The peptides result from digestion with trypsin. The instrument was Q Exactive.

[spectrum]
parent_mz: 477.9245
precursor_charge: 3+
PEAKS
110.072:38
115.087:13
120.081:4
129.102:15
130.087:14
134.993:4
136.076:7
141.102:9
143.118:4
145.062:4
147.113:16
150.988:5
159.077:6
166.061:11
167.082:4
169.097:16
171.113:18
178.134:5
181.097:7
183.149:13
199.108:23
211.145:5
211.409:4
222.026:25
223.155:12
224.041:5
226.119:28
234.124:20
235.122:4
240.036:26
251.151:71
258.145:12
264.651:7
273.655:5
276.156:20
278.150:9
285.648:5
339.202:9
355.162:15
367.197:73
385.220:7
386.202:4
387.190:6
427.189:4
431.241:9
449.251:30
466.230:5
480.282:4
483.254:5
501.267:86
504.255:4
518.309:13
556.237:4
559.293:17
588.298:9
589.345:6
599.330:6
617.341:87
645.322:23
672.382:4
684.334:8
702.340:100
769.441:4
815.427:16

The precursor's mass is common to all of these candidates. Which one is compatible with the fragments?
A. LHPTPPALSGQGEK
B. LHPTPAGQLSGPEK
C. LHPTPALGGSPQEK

C, that is, LHPTPALGGSPQEK.

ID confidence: near certain, 99%
Explained peaks:
147.113 y1
276.156 y2
501.267 y4
588.298 y5
645.322 y6
702.340 y7
815.427 y8
251.151 b2
449.251 b4
273.655 b5^2+
617.341 b6
129.102 y1-H2O
130.087 y1-NH3
258.145 y2-H2O
386.202 y3-H2O
387.190 y3-NH3
483.254 y4-H2O
285.648 y5-H2O^2+
684.334 y7-H2O
431.241 b4-H2O
264.651 b5-H2O^2+
599.330 b6-H2O
769.441 b8-H2O
385.220 b8-H2O^2+
223.155 a2
589.345 a6
141.102 internal-PA-CO
143.118 internal-LG-CO
145.062 internal-GS
169.097 internal-PA
171.113 internal-LG
181.097 internal-PT-H2O
199.108 internal-PT
226.119 internal-PQ
235.122 internal-HP
339.202 internal-PALG
355.162 internal-PQE
367.197 internal-PTPA
480.282 internal-PTPAL
110.072 Imm-H